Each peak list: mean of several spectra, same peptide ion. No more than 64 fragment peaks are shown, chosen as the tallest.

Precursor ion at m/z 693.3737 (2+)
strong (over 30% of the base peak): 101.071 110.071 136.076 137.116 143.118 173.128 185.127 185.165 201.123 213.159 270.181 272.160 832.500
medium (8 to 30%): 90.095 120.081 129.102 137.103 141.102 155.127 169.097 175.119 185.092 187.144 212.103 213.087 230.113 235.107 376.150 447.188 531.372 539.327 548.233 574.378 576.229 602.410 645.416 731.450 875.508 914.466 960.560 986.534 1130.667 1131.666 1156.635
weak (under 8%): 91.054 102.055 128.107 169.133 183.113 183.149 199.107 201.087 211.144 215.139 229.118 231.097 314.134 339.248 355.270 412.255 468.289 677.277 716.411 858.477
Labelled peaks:
m/z 155.13: y1
m/z 339.25: y3
m/z 468.29: y4
m/z 539.33: y5
m/z 914.47: y8
m/z 201.12: b2
m/z 272.16: b3
m/z 137.12: y1-H2O
m/z 183.11: b2-H2O
m/z 173.13: a2
m/z 270.18: int(VAV)
m/z 314.13: int(TPD)
m/z 376.15: int(PDY)
m/z 447.19: int(PDYA)
m/z 576.23: int(PDYAE)
m/z 102.06: imm. E
m/z 136.08: imm. Y
Putative IDs:
1. TVAVTPDYAEIAK[Label:13C(6)15N(2)] - confident
Modifications: a heavy SILAC label on K13 | Theoretical neutral mass: 1384.7329 Da | Share of listed intensity explained: 38% | Backbone bonds with an ion: 7 of 12 | Taxon: Escherichia coli | Order not fixed by the main ion series: T1-V2, V4-T5, P6-Y8, I11-A12

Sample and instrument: The sample was prepared from Escherichia coli. Method used for fragmentation: HCD.